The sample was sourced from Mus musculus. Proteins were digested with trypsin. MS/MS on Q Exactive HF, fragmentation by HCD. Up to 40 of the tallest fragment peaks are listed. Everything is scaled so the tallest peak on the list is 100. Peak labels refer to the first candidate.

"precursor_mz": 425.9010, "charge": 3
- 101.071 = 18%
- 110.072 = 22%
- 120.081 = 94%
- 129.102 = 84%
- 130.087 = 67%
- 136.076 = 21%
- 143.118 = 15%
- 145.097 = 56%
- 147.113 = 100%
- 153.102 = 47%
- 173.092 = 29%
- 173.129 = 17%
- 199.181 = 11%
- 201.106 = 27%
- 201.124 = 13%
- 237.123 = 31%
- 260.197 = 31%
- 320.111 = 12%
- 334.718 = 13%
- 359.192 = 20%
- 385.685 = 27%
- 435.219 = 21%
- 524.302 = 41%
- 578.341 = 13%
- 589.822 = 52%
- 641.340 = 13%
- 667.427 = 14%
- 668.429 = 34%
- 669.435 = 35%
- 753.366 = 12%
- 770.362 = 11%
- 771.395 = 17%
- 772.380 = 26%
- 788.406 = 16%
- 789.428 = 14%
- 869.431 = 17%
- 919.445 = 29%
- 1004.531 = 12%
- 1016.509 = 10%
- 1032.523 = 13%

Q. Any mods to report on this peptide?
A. No modification to report.

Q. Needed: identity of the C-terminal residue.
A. The residue is lysine (K).

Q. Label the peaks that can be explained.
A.
  147.113 y1+
  120.081 imm(F)
  129.102 y1-H2O+
  130.087 y1-NH3+
  589.822 y10++
  524.302 y9++
  260.197 y2+
  201.106 a2+
  385.685 b7++
  435.219 b8++
  101.071 imm(Q)
  869.431 b8+
  770.362 b7+
  1016.509 b9+

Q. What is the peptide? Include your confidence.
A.
* PMADRAQVFLK (very high)

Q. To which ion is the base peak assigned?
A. What appears at m/z 147.113 is y1+, namely the last residue (K), charge 1+.